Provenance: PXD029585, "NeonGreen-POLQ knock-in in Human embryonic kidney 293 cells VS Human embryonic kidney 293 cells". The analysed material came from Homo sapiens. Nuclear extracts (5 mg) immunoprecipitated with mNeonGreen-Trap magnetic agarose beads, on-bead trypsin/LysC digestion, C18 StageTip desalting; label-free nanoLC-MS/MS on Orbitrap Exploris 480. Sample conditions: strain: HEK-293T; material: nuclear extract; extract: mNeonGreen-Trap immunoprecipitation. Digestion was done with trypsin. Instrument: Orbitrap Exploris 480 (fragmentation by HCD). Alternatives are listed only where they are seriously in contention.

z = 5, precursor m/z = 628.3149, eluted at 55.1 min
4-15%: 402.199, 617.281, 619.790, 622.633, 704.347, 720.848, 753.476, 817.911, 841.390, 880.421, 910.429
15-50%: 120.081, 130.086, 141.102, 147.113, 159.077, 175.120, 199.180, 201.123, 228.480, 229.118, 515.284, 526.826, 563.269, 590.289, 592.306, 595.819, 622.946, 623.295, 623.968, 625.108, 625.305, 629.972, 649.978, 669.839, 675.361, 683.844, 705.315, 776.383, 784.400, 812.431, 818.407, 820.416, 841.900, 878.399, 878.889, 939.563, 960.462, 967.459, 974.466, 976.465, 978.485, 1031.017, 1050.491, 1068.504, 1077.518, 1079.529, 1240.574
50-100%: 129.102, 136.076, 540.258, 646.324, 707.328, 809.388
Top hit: YRYERLEDQLHDLTDLHQHETANLK
Conf.: strong, 90%
Modifications: none
Chemical formula: C136H209N41O45
Bonds covered: 9 of 24
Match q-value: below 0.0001
Source protein: Transmembrane and coiled-coil domain protein 3 (TMCC3, Q9ULS5)
Position in protein: 331-355
Taxon: Homo sapiens
Precursor neutral mass: 3136.538 Da
Stretches of unproven order: Y1-D8, Q9-L10, L13-D15, H17-Q18, E20-L24
Fragment assignments: {"129.102": "y1-H2O", "130.086": "y1-NH3", "136.076": "Y immonium", "147.113": "y1", "540.258": "b12 3+", "563.269": "b8 2+", "595.819": "y10 2+", "649.978": "b15 3+", "675.361": "y6", "683.844": "b10 2+", "809.388": "y14-NH3 2+", "812.431": "y7", "817.911": "y14 2+", "974.466": "b15 2+", "1031.017": "b16 2+"}